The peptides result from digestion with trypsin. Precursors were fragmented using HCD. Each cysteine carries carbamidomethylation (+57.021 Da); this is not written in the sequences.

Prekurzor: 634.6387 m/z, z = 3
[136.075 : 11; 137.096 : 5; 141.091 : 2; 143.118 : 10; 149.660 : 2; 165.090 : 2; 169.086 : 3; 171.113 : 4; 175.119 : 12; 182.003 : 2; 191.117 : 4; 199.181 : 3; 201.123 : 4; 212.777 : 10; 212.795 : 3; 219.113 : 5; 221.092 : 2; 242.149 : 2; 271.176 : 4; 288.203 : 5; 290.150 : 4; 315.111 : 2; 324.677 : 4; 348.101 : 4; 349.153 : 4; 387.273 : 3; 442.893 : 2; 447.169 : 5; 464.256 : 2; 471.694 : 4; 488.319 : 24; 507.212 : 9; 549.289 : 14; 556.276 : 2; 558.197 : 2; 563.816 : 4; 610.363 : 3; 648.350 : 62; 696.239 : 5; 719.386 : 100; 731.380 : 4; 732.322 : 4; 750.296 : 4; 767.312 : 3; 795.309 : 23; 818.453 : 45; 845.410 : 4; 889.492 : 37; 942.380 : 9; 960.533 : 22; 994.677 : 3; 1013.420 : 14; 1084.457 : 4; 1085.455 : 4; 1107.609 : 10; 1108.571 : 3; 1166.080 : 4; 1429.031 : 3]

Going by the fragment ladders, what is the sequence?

The precursor at m/z 634.6387 with charge 3+ has a neutral mass of 1900.894 Da.

y-ion ladder, read starting at the C-terminus, from H2O plus a proton (19.018):
y1 175.119: +156.101 = R
y2 288.203: +113.084 = L/I
y3 387.273: +99.070 = V
y4 488.319: +101.046 = T
y5 648.350: +160.031 = C(+57.02)
y6 719.386: +71.036 = A
y7 818.453: +99.067 = V
y8 889.492: +71.039 = A
y9 960.533: +71.041 = A
y10 1107.609: +147.076 = F
From the final y ion to the whole peptide (MH+): 794.29 = an open gap

b series, reading in from the N-terminus, initial value a proton (1.007):
b2 221.092: +220.085 = possibly G + Y
b 696.239: +475.147 = an open gap
b 795.309: +99.070 = V
b 942.380: +147.071 = F
b 1013.420: +71.040 = A
b 1084.457: +71.037 = A

From these steps alone: (220.085 Da)(475.147 Da)VFAAVACTVLR. Any L could be I.

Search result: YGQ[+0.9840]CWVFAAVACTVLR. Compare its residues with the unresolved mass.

220.085 Da is YG, whose residues add up to 220.085.
475.147 Da is Q[+0.9840]C[+57.0215]W, whose residues add up to 475.153.
Calculated mass 1900.896 Da; observed 1900.894 Da.

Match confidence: firm, 99%
Assignments:
immonium Y: 136.075
internal-AV-28: 143.118
internal-AV: 171.113
y1: 175.119
internal-FA-28: 191.117
internal-TV: 201.123
internal-FA: 219.113
b2: 221.092
internal-AAV: 242.149
y2-17: 271.176
y2: 288.203
internal-FAA: 290.150
y5^2: 324.677
y3: 387.273
y4: 488.319
y5: 648.350
b5: 696.239
y6: 719.386
b6: 795.309
y7: 818.453
y8: 889.492
b7: 942.380
y9: 960.533
b8: 1013.420
b9: 1084.457
b9+i: 1085.455
y10: 1107.609